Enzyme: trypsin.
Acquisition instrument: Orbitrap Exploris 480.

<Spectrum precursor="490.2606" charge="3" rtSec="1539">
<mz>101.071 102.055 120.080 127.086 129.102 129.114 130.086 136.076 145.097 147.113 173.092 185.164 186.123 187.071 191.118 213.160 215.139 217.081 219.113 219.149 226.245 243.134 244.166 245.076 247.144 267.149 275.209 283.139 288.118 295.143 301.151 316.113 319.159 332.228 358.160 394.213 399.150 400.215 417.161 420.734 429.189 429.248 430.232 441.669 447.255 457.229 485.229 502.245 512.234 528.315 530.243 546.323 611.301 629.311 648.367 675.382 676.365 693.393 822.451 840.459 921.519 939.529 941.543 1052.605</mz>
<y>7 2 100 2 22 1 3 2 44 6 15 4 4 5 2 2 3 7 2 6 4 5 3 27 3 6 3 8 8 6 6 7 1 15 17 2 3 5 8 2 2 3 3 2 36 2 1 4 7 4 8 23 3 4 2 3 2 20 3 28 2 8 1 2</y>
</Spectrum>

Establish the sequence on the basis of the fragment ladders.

The precursor has m/z 490.2606 and charge 3+, which gives a neutral mass of 1467.760 Da.

Series: y; read from: C-terminus; start: water plus a proton (19.018):
y1 147.113: +128.095 = K
y2 275.209: +128.096 = K
y3 332.228: +57.019 = G
y4 447.255: +115.027 = a mass that would fit D
y5 546.323: +99.068 = V
y6 693.393: +147.070 = F
y7 840.459: +147.066 = F
y8 939.529: +99.070 = V
y9 1052.605: +113.076 = L/I
Delta mass, final y ion to intact peptide (MH+): 416.16 = a gap, left open

b series, N-terminal end first, starting from the mass of a proton (1.007):
b2 173.092: +172.085 = a mass that would fit A + T
b3 288.118: +115.026 = D
b4 417.161: +129.043 = E
b5 530.243: +113.082 = L/I
b6 629.311: +99.068 = V

Sequence with mass gaps: [gap 172.085]DELVFFV[gap 115.027]GKK. Leu and Ile weigh the same, so both are written L.

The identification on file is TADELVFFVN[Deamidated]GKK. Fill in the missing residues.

TA accounts for the 172.085 gap (calc. 172.085).
N[Deamidated] accounts for the 115.027 gap (calc. 115.027).
Its calculated mass is 1467.761 Da, and the precursor gives 1467.760.

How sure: 0.99
Fragment ions:
m/z 147.113: y1
m/z 275.209: y2
m/z 332.228: y3
m/z 447.255: y4
m/z 546.323: y5
m/z 693.393: y6
m/z 840.459: y7
m/z 420.734: y7++
m/z 939.529: y8
m/z 1052.605: y9
m/z 173.092: b2
m/z 288.118: b3
m/z 417.161: b4
m/z 530.243: b5
m/z 629.311: b6
m/z 129.102: y1-H2O
m/z 130.086: y1-NH3
m/z 429.248: y4-H2O
m/z 430.232: y4-NH3
m/z 676.365: y6-NH3
m/z 399.150: b4-H2O
m/z 512.234: b5-H2O
m/z 611.301: b6-H2O
m/z 145.097: a2
m/z 185.164: internal LV-CO
m/z 186.123: internal GK
m/z 187.071: internal AD
m/z 213.160: internal LV
m/z 215.139: internal EL-CO
m/z 217.081: internal DE-CO
m/z 219.149: internal VF-CO
m/z 243.134: internal EL
m/z 245.076: internal DE
m/z 247.144: internal VF
m/z 267.149: internal FF-CO
m/z 295.143: internal FF
m/z 301.151: internal N[Deamidated]GK
m/z 316.113: internal ADE
m/z 358.160: internal DEL
m/z 394.213: internal VFF
m/z 400.215: internal VN[Deamidated]GK
m/z 457.229: internal DELV
m/z 102.055: imm E
m/z 120.080: imm F